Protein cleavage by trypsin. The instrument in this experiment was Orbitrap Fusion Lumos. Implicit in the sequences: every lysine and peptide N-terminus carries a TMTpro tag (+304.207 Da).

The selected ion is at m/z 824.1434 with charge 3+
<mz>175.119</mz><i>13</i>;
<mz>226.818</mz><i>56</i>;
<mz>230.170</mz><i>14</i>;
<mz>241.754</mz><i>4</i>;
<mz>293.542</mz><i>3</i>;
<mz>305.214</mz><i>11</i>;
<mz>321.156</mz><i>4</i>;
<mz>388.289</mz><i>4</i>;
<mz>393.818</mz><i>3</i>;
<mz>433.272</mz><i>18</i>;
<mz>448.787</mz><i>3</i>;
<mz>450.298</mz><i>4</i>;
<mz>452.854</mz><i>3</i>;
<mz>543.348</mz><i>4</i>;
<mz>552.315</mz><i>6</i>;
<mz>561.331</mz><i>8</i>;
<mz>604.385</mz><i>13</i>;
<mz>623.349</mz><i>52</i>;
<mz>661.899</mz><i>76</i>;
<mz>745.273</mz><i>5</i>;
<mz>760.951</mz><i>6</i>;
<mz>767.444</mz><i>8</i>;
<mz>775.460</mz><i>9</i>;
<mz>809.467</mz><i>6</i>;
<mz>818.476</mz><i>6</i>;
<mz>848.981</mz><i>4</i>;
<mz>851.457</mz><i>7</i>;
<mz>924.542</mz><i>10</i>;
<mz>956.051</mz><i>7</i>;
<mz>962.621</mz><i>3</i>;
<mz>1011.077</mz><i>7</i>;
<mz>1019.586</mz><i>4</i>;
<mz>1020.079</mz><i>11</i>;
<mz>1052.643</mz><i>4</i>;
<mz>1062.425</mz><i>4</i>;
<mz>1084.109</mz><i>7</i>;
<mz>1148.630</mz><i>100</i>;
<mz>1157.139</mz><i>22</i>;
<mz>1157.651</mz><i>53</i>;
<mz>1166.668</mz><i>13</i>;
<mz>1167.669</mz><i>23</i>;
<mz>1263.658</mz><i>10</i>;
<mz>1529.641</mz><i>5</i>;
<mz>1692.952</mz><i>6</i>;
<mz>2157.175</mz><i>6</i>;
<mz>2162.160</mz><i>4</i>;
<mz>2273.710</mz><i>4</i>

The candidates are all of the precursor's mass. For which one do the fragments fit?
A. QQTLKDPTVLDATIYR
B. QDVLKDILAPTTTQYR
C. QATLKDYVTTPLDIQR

A fits best. Matched b and y fragment ions: 14 for A, 3 for B and 3 for C.

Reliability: very high
Fragment ions: y10 = 1148.630, b6(2+) = 661.899, y5 = 623.349, b1 = 433.272, y1 = 175.119, b5(2+) = 604.385, whole tag = 305.214, y11 = 1263.658, b11(2+) = 924.542, b4 = 775.460, b2 = 561.331, y7 = 851.457, b8(2+) = 760.951, y4 = 552.315, y2-NH3 = 321.156, y15(2+) = 1019.586